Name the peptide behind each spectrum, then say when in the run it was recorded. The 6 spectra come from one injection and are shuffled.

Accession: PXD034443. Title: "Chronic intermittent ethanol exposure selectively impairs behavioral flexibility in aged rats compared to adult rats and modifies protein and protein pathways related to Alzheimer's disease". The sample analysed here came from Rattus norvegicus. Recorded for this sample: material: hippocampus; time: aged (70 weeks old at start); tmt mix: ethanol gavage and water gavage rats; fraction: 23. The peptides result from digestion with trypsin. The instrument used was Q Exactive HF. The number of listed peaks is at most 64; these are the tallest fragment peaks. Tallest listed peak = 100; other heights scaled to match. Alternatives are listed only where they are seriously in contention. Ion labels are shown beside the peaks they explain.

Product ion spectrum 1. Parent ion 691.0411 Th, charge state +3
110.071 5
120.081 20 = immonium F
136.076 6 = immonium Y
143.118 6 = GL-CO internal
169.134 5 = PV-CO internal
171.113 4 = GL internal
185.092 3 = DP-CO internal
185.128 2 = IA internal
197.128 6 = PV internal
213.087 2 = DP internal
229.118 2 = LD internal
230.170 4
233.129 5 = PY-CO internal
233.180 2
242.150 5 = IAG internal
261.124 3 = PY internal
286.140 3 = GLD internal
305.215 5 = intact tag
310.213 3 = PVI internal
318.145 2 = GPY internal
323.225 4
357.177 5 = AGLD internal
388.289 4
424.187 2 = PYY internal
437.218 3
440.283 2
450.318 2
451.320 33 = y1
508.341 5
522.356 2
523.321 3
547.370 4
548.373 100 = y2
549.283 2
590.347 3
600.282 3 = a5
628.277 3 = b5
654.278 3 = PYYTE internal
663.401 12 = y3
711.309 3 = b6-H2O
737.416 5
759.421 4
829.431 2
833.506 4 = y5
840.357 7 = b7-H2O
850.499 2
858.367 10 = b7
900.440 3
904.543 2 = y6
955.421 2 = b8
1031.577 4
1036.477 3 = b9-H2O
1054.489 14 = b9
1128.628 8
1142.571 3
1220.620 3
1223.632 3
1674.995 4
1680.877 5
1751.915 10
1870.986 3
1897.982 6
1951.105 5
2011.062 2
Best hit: FGPYYTEPVIAGLDPK(+304.21) (0.99)
RT: 84.1 min

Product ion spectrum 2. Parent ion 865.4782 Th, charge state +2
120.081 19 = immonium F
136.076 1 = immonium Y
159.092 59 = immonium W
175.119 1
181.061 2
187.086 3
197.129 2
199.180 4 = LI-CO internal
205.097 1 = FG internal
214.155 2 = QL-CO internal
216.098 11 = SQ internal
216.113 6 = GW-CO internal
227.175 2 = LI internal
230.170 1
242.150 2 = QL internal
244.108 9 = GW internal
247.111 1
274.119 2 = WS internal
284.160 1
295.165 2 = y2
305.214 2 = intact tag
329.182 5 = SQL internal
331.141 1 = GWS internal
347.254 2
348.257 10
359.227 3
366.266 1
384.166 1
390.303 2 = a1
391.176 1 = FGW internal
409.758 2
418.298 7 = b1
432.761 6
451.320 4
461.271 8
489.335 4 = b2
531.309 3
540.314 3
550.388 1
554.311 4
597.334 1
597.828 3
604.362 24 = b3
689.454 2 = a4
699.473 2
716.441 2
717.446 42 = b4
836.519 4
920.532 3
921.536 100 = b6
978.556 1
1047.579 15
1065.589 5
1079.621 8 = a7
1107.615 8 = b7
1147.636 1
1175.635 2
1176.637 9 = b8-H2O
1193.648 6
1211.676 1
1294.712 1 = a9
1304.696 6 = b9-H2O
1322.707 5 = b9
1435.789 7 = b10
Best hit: (+304.21)-LADLFGWSQLIY (0.99)
RT: 108.2 min

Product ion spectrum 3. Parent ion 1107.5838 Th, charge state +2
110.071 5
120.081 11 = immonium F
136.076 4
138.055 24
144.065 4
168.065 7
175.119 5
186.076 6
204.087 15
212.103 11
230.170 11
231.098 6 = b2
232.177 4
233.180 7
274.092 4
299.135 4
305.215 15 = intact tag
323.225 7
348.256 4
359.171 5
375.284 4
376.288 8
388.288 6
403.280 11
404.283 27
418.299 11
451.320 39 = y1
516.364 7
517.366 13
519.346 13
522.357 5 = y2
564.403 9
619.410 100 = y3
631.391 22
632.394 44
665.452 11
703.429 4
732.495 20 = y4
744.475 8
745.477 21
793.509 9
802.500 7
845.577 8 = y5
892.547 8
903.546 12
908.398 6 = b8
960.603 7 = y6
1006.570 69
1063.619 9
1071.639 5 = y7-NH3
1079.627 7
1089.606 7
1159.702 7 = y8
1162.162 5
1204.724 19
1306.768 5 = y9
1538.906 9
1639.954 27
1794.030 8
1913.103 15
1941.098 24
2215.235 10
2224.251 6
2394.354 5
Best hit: TETDFSNLFAQDLLPAK(+304.21) (0.99)
RT: 95.1 min

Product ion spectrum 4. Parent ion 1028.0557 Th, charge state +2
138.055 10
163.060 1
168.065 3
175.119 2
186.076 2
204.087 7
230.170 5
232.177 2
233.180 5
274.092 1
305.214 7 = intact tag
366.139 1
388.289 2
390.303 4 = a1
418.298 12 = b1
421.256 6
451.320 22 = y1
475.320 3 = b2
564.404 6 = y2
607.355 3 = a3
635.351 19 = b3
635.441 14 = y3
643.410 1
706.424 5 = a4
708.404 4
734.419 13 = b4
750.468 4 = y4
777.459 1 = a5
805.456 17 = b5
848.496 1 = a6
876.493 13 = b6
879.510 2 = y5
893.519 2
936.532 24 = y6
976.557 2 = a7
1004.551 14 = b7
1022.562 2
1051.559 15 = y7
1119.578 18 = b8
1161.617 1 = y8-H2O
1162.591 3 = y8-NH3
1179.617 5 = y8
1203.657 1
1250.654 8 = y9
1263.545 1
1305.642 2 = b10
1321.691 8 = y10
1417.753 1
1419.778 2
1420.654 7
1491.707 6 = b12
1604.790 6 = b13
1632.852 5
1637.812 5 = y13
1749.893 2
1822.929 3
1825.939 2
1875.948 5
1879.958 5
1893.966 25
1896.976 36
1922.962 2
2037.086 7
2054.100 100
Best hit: (+304.21)-LGC(+57.02)VAAQN(+0.98)GEDAIK(+304.21) (0.99)
RT: 62.7 min

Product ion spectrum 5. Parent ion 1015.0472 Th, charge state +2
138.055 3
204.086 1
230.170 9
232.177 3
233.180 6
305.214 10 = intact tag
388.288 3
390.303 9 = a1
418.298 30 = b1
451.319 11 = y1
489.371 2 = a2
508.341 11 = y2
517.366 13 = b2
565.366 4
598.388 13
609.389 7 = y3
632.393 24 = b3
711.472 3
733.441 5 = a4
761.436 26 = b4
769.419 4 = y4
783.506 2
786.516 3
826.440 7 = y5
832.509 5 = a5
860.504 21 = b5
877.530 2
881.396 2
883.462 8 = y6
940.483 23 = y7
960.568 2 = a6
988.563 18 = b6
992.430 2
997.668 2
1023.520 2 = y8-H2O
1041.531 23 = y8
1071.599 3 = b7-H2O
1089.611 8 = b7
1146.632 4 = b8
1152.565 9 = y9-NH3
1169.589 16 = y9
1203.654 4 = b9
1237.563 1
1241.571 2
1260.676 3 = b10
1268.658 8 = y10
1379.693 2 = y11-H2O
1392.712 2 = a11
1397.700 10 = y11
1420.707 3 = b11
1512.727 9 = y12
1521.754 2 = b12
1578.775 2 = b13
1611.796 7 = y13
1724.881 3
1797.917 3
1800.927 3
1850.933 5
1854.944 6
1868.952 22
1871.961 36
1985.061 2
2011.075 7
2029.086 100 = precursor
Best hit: (+304.21)-LVDEVQTGGGC(+57.02)TGK(+304.21) (0.99)
RT: 54.5 min

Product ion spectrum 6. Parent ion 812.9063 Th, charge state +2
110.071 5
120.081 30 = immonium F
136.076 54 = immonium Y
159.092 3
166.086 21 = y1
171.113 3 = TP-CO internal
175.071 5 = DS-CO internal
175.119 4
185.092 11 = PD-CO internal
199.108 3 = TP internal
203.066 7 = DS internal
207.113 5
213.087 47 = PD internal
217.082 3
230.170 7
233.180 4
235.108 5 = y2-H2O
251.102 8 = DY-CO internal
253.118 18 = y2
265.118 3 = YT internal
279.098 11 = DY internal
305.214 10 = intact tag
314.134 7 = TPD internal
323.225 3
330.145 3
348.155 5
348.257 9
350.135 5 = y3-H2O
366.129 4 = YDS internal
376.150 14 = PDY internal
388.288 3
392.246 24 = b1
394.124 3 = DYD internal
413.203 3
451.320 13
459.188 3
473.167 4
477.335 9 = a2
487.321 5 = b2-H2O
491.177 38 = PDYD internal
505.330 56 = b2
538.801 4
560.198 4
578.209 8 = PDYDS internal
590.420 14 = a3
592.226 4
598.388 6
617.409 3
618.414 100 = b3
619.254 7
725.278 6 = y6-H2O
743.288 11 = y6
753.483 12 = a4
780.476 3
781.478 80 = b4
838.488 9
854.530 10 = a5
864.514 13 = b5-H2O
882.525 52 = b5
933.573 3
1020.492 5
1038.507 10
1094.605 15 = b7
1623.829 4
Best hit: (+304.21)-SLIYTPDYDSF (0.99)
RT: 95.6 min